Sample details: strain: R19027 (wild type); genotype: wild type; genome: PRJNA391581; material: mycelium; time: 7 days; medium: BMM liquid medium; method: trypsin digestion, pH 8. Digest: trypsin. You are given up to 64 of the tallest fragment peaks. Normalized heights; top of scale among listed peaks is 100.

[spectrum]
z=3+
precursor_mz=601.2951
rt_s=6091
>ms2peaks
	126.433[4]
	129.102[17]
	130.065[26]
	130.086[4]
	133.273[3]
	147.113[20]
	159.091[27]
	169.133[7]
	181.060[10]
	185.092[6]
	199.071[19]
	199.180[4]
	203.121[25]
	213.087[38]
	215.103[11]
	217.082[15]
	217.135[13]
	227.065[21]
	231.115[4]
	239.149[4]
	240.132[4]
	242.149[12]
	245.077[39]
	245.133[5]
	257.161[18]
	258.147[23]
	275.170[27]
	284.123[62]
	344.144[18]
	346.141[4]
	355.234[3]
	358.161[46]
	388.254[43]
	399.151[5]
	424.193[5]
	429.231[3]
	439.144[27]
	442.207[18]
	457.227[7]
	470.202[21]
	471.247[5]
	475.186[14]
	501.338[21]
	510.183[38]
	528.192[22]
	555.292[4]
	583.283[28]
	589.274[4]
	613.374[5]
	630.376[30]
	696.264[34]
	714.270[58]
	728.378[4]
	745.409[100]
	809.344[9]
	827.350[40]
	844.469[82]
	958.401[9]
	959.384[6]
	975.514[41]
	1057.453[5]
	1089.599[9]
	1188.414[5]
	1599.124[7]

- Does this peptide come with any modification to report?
  Negative.

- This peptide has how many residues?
  The peptide has 15 residues.

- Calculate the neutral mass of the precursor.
  It is 1800.863 Da, since (m/z − 1.00728) × 3 gives that value.

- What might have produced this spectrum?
  #1 EDPDAWLMVDEILQK: confident

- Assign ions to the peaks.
  y1-H2O (129.102), y1-NH3 (130.086), y1 (147.113), imm W (159.091), int(DP-CO) (185.092), int(MV-CO) (203.121), int(DP) (213.087), int(VD) (215.103), a2 (217.082), int(LM-CO) (217.135), b2-H2O (227.065), int(MV) (231.115), int(LQ) (242.149), b2 (245.077), int(LM) (245.133), y2-H2O (257.161), y2-NH3 (258.147), y2 (275.170), int(PDA) (284.123), int(VDE) (344.144), int(MVD) (346.141), int(ILQ) (355.234), int(DEI) (358.161), y3 (388.254), int(DPDA) (399.151), b4-H2O (439.144), int(VDEI) (457.227), int(PDAW) (470.202), int(DEIL) (471.247), int(MVDE) (475.186), y4 (501.338), b5-H2O (510.183), b5 (528.192), int(PDAWL) (583.283), y5 (630.376), b6-H2O (696.264), b6 (714.270), y6-NH3 (728.378), y6 (745.409), b7-H2O (809.344), b7 (827.350), y7 (844.469), b8 (958.401), y8 (975.514), b9 (1057.453)

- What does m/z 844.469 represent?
  m/z 844.469, ion y7, the last 7 residues (VDEILQK), charge 1+.

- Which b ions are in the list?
  b2, b5, b6, b7, b8 and b9.

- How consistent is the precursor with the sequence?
  The error is +1.7 ppm relative to the theoretical m/z of 601.2941.

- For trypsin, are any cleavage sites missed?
  Zero missed sites.